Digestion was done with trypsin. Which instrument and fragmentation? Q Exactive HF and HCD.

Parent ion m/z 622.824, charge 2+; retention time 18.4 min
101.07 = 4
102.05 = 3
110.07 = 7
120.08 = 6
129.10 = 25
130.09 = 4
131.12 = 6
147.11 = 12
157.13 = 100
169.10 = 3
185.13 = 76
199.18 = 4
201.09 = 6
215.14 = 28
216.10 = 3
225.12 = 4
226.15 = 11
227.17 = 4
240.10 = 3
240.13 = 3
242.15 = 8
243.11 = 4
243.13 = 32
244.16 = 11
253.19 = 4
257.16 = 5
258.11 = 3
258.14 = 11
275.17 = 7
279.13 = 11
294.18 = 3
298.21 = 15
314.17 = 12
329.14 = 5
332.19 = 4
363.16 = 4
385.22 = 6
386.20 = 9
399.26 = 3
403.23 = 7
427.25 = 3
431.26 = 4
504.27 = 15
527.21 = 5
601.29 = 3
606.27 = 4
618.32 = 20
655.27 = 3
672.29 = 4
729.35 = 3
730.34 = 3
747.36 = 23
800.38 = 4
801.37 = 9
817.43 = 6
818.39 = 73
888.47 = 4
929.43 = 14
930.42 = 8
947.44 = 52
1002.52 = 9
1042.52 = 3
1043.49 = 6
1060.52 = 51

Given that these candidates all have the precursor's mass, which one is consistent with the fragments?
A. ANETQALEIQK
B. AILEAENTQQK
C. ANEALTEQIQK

Best fit: B

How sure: 99%
Explained peaks: y1 147.11, y2 275.17, y3 403.23, y4 504.27, y5 618.32, y6 747.36, y7 818.39, y8 947.44, y9 1060.52, b2 185.13, b3 298.21, b4 427.25, y1-H2O 129.10, y1-NH3 130.09, y2-H2O 257.16, y2-NH3 258.14, y3-H2O 385.22, y3-NH3 386.20, y5-NH3 601.29, y6-H2O 729.35, y6-NH3 730.34, y7-H2O 800.38, y7-NH3 801.37, y8-H2O 929.43, y8-NH3 930.42, y9-H2O 1042.52, y9-NH3 1043.49, a2 157.13, a4 399.26, int IL-CO 199.18, int EA 201.09, int LE-CO 215.14, int NT 216.10, int LE-H2O 225.12, int IL 227.17, int LE 243.13, int LEA 314.17, imm(Q) 101.07, imm(E) 102.05